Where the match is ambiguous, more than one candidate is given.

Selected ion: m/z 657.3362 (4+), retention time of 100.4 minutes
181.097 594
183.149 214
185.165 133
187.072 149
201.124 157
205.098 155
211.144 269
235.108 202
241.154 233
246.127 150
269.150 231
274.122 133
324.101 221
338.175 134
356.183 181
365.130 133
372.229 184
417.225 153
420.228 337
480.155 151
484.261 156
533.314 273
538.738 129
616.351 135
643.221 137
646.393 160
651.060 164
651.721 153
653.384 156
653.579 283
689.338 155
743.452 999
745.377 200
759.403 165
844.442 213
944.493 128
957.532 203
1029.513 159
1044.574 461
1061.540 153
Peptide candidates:
1. YC(cam)GFDPTADSLHLGHLVPLLC(cam)LK (highly likely, 90%)
Formula: C119H184N30O33S2 | Theoretical neutral mass: 2625.3084 Da | Explained intensity: 32% | Bonds covered: 6 of 22 | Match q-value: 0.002 | Cleavage: one end was not made by the enzyme | Order not shown by the fragments: Y1-C2, G3-D5, P6-V17, C21-K23
Annotation:
181.097 594 ?
183.149 214 ?
185.165 133 ?
187.072 149 ?
201.124 157 ?
205.098 155 ?
211.144 269 ?
235.108 202 ?
241.154 233 ?
246.127 150 ?
269.150 231 ?
274.122 133 ?
324.101 221 b2
338.175 134 ?
356.183 181 ?
365.130 133 int. C(cam)GF
372.229 184 y6++
417.225 153 ?
420.228 337 y3
480.155 151 int. C(cam)GFD
484.261 156 int. PLLC(cam)
533.314 273 y4
538.738 129 ?
616.351 135 ?
643.221 137 b5
646.393 160 y5
651.060 164 ?
651.721 153 ?
653.384 156 ?
653.579 283 ?
689.338 155 ?
743.452 999 y6
745.377 200 ?
759.403 165 ?
844.442 213 ?
944.493 128 ?
957.532 203 ?
1029.513 159 ?
1044.574 461 ?
1061.540 153 ?

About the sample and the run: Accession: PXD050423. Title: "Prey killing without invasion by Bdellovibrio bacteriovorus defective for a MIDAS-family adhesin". Urea denaturation, TCEP reduction, chloroacetamide alkylation, LysC and trypsin digestion, C18 stage-tip desalting; nanoLC (C18, 120 min gradient) on Q Exactive, DDA, HCD. Sample details: organism: Escherichia coli prey with Bdellovibrio bacteriovorus predator; strain: B. bacteriovorus HD100 Δbd0875 on E. coli S17-1; material: empty bdelloplasts enriched by Percoll gradient; genotype: predator deletion of bd0875 (MIDAS adhesin). Digested with trypsin. Instrument and fragmentation method: Q Exactive, HCD.